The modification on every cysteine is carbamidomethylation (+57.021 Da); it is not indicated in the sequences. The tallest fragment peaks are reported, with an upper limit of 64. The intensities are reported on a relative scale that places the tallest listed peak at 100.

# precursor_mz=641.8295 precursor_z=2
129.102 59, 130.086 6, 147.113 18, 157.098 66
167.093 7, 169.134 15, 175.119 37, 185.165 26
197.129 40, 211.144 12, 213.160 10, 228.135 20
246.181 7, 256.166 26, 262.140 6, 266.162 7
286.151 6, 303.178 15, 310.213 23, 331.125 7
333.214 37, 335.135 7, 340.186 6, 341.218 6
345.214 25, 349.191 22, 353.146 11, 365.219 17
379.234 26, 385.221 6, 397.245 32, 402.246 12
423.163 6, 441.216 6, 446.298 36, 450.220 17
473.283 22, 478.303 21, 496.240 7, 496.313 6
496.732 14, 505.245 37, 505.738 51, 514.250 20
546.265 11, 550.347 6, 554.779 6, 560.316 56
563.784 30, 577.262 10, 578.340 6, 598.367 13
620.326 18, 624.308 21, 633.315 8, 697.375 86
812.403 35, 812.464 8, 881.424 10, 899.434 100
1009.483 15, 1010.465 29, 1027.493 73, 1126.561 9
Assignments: y8 at 899.434, y6 at 697.375, y9 at 1027.493, b1 at 157.098, a1 at 129.102, y5 at 560.316, y9-NH3²⁺ at 505.738, y1 at 175.119, y9-H2O²⁺ at 505.245, y7 at 812.403, y10²⁺ at 563.784, y9-NH3 at 1010.465, b2 at 256.166, y6²⁺ at 349.191, y4 at 473.283, y9²⁺ at 514.250, internal VQ at 228.135, y8²⁺ at 450.220, y2 at 303.178, y9-H2O at 1009.483, y3 at 402.246, b10-NH3²⁺ at 546.265, y10 at 1126.561, precursor-NH3²⁺ at 633.315, internal QSD at 331.125, y2-NH3 at 286.151, y6-H2O²⁺ at 340.186, y3-NH3 at 385.221
Possible peptides:
#1 (carb)-LVQSDHSAVQR: confident, 99%
Molecular formula: C52H87N19O19
Calculated monoisotopic mass: 1281.6426 Da
Precursor error: +1.5 ppm
Explained intensity: 62%
Species: Homo sapiens
Observed mass: 1281.644 Da
Order not fixed by the main ion series: none

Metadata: The sample was obtained from Homo sapiens. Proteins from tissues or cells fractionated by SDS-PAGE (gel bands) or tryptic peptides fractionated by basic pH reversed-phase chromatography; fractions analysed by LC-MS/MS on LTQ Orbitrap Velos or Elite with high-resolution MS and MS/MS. Protease used: trypsin. MS2 fragmentation method: HCD.